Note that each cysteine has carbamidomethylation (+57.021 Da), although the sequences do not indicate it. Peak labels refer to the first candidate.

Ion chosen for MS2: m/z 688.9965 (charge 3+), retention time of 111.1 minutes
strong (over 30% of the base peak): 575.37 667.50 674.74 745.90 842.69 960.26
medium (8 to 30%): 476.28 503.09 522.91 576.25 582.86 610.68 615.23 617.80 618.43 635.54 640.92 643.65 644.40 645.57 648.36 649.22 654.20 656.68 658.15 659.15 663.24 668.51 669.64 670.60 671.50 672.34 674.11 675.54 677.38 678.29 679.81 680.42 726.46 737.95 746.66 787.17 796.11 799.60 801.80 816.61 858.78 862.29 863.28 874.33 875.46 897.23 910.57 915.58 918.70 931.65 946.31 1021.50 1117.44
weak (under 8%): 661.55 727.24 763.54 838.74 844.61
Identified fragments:
m/z 960.26: b16^2
m/z 575.37: y5
m/z 745.90: b12^2
m/z 910.57: b15^2
m/z 931.65: y8
m/z 816.61: y7
m/z 476.28: y4
m/z 1021.50: b8
m/z 875.46: b7-NH3
m/z 576.25: y5 13C
m/z 918.70: y15^2
m/z 801.80: y13^2
m/z 522.91: y9^2
m/z 763.54: b6
Peptide candidates:
  NDAYK[Carbamyl]QEELDQIVDDVK - 65%
  [Carbamyl]-NDAYKQEELDQIVDDVK - 25%
The doubt is over which residue is modified.
Species: Bacillus subtilis
Observed mass: 2063.968 Da

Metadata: The sample was prepared from Bacillus subtilis subsp. subtilis str. 168. Experimental condition: strain: 168 trp+; material: cells; extract: Lys-C digest; method: LTQ Orbitrap Elite, CID. The experiment used CID for fragmentation. Fragment m/z values are accurate only to about 0.5.